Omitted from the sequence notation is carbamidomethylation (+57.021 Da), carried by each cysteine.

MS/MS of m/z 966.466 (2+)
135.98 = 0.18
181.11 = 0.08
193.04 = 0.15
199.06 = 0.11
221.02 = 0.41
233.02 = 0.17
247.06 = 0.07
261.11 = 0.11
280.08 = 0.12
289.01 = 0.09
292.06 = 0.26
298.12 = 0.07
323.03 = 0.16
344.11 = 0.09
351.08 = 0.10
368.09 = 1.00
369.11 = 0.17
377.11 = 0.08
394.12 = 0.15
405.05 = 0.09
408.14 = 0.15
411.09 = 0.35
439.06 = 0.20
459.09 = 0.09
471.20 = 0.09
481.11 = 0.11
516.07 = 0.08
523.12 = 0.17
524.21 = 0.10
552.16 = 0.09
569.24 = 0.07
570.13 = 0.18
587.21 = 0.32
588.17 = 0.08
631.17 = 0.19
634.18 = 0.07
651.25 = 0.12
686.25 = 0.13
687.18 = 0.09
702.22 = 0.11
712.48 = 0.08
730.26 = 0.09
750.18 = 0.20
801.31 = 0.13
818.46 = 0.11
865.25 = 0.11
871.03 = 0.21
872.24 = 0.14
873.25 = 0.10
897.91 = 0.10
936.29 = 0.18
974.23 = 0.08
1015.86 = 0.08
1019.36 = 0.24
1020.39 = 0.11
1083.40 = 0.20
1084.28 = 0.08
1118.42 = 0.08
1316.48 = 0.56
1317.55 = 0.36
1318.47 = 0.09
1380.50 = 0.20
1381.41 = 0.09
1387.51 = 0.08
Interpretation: GYFIAPTVFADVQDNM[Oxidation]K, 99%
PTMs: oxidation on M16; Chemical formula: C88H130N20O27S; Theoretical neutral mass: 1930.9135 Da; Explained intensity: 39%; Cleavages seen: 10 of 16; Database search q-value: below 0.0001; Neutral mass: 1930.917 Da; Order not shown by the fragments: G1-Y2, P6-V8, D11-V12, N15-K17
Assigned peaks: b3 at 368.09; b2 at 221.02; y9 at 1083.40; y12 at 1380.50; y6 or b7 at 750.18; b6-H2O at 631.17; y8 at 936.29; imm(Y) at 135.98; b3 13C at 369.11; y4 at 523.12; y3 at 408.14; a2 at 193.04; y5 at 651.25; y7 at 865.25; b4 at 481.11; b3-NH3 at 351.08; y12 13C at 1381.41; b5 at 552.16; y9 13C at 1084.28; y5-NH3 at 634.18

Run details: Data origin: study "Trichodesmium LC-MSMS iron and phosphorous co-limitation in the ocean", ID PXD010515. The sample derives from Trichodesmium erythraeum IMS101. Experimental condition: strain: IMS101. enzyme=trypsin. Measurements were performed with Orbitrap Fusion as the instrument. Fragments were measured at unit resolution, so match them within 0.5 m/z.